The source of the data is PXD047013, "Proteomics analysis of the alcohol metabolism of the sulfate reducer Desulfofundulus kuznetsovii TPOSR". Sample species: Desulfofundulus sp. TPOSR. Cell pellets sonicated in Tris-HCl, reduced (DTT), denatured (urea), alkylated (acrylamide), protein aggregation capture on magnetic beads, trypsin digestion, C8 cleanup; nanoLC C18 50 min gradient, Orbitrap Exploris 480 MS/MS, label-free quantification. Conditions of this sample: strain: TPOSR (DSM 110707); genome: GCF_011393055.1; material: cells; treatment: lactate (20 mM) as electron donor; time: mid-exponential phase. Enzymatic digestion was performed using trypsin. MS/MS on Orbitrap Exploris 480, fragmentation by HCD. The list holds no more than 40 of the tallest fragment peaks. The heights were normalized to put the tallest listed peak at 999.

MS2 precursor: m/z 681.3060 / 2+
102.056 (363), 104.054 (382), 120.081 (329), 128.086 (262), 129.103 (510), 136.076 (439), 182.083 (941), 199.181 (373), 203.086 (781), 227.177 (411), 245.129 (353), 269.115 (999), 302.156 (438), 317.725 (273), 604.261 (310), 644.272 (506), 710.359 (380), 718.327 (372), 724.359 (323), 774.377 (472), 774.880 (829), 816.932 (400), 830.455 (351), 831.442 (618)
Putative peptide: AMVIGDMPFMSY (0.85)
Molecular formula: C61H92N12O17S3
Theoretical neutral mass: 1360.5866 Da
Precursor error: +8.0 ppm
Share of listed intensity explained: 44%
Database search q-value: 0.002
Observed mass: 1360.597 Da
Termini: one end was not made by the enzyme
Identified fragments:
m/z 104.054: imm M
m/z 120.081: imm F
m/z 136.076: imm Y
m/z 182.083: y1
m/z 203.086: b2
m/z 245.129: internal-PF
m/z 269.115: y2
m/z 302.156: b3
m/z 718.327: b7